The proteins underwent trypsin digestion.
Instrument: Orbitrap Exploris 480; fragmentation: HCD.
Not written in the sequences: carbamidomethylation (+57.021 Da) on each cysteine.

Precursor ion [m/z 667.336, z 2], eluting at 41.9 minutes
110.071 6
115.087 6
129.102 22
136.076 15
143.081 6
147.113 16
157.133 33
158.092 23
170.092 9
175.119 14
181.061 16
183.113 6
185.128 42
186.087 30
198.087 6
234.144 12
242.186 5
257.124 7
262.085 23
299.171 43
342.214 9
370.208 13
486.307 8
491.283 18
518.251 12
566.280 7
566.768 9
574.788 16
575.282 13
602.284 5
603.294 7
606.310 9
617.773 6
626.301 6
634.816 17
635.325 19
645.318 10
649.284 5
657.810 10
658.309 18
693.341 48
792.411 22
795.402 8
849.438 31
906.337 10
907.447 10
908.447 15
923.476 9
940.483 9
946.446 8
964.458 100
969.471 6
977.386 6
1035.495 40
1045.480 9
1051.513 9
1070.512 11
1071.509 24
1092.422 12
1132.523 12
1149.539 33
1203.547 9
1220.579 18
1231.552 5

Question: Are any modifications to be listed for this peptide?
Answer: Yes, the peptide carries deamidation on N5.

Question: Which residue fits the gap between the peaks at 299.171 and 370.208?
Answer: The step is 71.037; alanine (A) has residue mass 71.037 and matches it.

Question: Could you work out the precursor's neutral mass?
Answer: 1332.657 Da, the result of (m/z minus 1.00728) times 2.

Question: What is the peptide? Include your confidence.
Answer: IANAN(deam)GVSDGSISK, 99%

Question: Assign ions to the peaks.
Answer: 129.10 = y1-H2O, 147.11 = y1, 157.13 = a2, 158.09 = int. AN-CO, 185.13 = b2, 186.09 = int. AN, 234.14 = y2, 257.12 = int. ANA, 299.17 = b3, 342.21 = a4, 370.21 = b4, 491.28 = y5, 518.25 = y11 2+, 602.28 = y13-NH3 2+, 606.31 = y6, 693.34 = y7, 792.41 = y8, 849.44 = y9, 946.45 = y10-H2O, 964.46 = y10, 1035.50 = y11, 1149.54 = y12, 1203.55 = y13-NH3, 1220.58 = y13

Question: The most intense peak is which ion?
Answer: Ion: y10. m/z: 964.458. Corresponds to the last 10 residues (NGVSDGSISK), charge 1+.

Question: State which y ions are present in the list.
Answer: y1, y2, y5, y6, y7, y8, y9, y10, y11, y12 and y13.

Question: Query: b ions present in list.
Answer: b2, b3 and b4.

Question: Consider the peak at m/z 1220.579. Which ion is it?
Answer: You are looking at y13 at m/z 1220.579, which corresponds to the last 13 residues (ANANGVSDGSISK), charge 1+.